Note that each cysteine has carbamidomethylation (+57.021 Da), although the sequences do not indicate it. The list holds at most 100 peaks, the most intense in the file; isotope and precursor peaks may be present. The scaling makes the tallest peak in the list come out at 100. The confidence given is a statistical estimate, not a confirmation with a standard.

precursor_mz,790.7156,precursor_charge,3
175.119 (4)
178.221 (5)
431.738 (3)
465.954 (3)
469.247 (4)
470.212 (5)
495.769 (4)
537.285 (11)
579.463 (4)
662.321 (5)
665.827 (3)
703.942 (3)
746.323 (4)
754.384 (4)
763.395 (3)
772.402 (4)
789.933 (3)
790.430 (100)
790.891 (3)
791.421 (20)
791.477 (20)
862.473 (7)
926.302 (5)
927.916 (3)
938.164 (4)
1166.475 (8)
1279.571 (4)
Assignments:
470.21: y3
746.32: y5
1166.48: y8
1279.57: y9
763.40: b6
862.47: b7
431.74: b7(2+)
495.77: b8(2+)
537.29: b9-H2O(2+)
Hits:
1) LQRPHMVQTLEQYEFCYK [0.90]
Mods: only the fixed ones
Matched intensity: 20%
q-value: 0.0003
Observed mass: 2369.125 Da

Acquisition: The biological material was derived from Homo sapiens. Experimental condition: material: retinal pigment epithelium, organelle-enriched fraction; clinical group: early AMD (Minnesota Grading System stage 2). The protease here was trypsin. What were the spectra measured on? Orbitrap Fusion Lumos.